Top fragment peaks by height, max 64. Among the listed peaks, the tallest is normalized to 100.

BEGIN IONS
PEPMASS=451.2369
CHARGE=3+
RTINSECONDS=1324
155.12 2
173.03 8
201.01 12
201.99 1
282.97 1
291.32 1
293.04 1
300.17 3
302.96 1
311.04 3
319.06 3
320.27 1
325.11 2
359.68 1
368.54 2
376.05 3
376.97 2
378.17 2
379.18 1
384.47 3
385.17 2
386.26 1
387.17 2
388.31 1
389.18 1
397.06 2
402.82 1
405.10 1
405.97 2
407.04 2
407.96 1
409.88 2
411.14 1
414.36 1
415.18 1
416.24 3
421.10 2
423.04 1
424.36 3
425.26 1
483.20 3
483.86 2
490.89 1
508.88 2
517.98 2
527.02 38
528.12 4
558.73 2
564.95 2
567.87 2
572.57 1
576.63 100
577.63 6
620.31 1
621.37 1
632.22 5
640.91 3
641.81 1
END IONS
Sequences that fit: {"AEVSTENHVPLR": 0.99}
Calculated mass: 1350.6892 Da
Error: -0.2 ppm
Matched intensity: 63%
Backbone bonds with an ion: 5 of 11
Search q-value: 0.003
From protein: Zona pellucida sperm-binding protein 3 (ZP3, P79762)
Protein positions: 212-223
Measured neutral mass: 1350.689 Da
Cleavage: one end was not made by the enzyme
Order not fixed by the main ion series: T5-V9, P10-R12
Peak assignments:
y10^2: 576.63
y9^2: 527.02
b2: 201.01
a2: 173.03
y11^2: 640.91
y8^2: 483.20
y3: 385.17

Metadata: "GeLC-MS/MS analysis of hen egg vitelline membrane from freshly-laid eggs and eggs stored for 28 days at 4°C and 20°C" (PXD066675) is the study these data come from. The sample was sourced from Gallus gallus. The study asks how the proteome of the hen egg vitelline membrane changes during 28 days of egg storage at 4 °C and at 20 °C. Membranes from freshly laid eggs and from stored eggs were pooled (six pools of four eggs per condition) and analysed by label-free GeLC-MS/MS in technical triplicate. Sample conditions: strain: Lohmann Tradition laying hens; material: egg vitelline membrane; time: 28 days storage; treatment: storage at 20 °C. The sample was digested using trypsin. The measurements were made on LTQ Orbitrap Velos. Fragments were measured at unit resolution, so match them within 0.5 m/z.